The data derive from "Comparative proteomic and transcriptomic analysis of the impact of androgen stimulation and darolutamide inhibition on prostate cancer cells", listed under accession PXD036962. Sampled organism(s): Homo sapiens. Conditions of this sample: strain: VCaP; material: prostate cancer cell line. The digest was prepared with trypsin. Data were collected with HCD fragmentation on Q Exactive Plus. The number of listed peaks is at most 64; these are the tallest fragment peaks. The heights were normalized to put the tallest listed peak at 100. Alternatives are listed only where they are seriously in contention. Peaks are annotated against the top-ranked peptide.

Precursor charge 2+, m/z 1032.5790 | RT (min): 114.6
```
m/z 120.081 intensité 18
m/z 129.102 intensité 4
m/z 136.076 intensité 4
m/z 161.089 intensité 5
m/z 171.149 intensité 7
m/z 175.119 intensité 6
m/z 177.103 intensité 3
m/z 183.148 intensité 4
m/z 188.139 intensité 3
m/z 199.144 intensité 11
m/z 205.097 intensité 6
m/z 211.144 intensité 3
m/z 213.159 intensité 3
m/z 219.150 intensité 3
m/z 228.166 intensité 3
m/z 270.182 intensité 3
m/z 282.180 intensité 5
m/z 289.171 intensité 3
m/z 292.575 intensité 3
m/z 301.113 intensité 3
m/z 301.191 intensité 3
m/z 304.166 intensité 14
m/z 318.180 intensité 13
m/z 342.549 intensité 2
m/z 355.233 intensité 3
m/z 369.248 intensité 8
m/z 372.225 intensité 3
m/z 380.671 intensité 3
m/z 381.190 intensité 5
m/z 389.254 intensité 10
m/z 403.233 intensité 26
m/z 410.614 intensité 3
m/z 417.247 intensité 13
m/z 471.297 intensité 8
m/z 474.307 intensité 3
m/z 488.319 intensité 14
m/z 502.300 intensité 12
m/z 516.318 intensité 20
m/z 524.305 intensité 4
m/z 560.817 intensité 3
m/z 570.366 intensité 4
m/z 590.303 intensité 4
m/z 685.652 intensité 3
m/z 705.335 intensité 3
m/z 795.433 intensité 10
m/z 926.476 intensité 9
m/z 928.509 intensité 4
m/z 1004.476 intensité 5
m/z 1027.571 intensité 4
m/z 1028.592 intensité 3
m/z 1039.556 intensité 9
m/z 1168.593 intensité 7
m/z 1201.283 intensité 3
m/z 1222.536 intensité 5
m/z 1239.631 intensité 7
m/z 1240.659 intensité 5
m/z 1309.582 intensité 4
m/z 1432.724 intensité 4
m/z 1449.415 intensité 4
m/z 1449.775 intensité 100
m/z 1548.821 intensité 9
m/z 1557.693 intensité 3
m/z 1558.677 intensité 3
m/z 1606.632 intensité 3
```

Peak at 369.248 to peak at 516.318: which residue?
They sit 147.070 apart, and that matches phenylalanine (F) (residue mass 147.068).

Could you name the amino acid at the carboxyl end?
Arginine, symbol R.

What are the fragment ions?
175.119 = y1 +R, 488.319 = y4 +TVL, 795.433 = y7 +GYS, 926.476 = y8 +M, 1039.556 = y9 +I, 1168.593 = y10 +E, 1239.631 = y11 +A, 1449.775 = y13 +PL, 1548.821 = y14 +V, 199.144 = b2 +VV, 369.248 = b4 +IG, 516.318 = b5 +F, 471.297 = y4-NH3, 1432.724 = y13-NH3, 171.149 = a2, 177.103 = internal GF-CO, 183.148 = internal PL-CO, 205.097 = internal GF, 211.144 = internal PL, 213.159 = internal VI, 270.182 = internal VIG, 282.180 = internal PLA, 304.166 = internal GFV, 318.180 = internal IGF, 417.247 = internal VIGF, 524.305 = internal PLAEI, 120.081 = imm(F), 136.076 = imm(Y)

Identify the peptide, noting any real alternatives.
VVIGFVPLAEIMGYSTVLR, probability 98%

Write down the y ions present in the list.
y1, y4, y7, y8, y9, y10, y11, y13 and y14.

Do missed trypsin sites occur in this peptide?
Zero.

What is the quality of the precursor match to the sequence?
Compared with the calculated m/z (1032.5817), the error amounts to -2.6 ppm.

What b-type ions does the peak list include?
b2, b4 and b5.